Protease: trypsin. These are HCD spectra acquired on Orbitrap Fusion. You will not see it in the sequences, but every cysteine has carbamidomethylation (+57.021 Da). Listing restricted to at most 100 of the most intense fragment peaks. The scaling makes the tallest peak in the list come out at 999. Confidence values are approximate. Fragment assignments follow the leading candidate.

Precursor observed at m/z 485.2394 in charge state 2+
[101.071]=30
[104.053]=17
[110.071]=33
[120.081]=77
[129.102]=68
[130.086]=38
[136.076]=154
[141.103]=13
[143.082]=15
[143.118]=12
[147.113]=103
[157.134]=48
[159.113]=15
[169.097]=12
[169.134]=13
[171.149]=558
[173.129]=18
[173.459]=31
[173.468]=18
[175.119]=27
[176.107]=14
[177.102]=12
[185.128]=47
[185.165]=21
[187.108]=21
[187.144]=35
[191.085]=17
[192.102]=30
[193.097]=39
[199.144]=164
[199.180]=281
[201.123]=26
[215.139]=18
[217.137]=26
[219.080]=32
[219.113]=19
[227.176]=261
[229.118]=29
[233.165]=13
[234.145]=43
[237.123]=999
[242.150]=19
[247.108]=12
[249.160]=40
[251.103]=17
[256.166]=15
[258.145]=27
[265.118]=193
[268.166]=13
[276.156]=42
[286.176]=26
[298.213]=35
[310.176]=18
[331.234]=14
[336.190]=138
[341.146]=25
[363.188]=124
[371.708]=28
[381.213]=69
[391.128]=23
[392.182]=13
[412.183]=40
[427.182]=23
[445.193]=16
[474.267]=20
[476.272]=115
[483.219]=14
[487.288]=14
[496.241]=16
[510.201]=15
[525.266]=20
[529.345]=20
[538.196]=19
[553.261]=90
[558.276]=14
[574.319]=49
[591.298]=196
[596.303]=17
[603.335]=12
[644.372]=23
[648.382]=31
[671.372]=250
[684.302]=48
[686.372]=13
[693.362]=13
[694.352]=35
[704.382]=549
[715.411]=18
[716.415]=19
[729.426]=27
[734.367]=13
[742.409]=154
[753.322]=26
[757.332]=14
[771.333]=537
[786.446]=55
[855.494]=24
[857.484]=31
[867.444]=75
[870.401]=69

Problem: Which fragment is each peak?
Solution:
- 147.11: y1
- 234.15: y2
- 381.21: y3
- 496.24: y4
- 553.26: y5
- 684.30: y6
- 771.33: y7
- 870.40: y8
- 199.14: b2
- 286.18: b3
- 129.10: y1-H2O
- 130.09: y1-NH3
- 753.32: y7-H2O
- 268.17: b3-H2O
- 171.15: a2
- 391.13: SMGD internal
- 104.05: imm. M
- 120.08: imm. F

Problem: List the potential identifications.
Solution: VVSMGDFSK
Confidence in the match: secure

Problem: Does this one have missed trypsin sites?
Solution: Count: 0.

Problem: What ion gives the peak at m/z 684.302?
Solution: m/z 684.302 represents y6, namely the last 6 residues (MGDFSK), charge 1+.

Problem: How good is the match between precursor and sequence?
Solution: Using the theoretical m/z of 485.2391, one obtains an error of +0.5 ppm.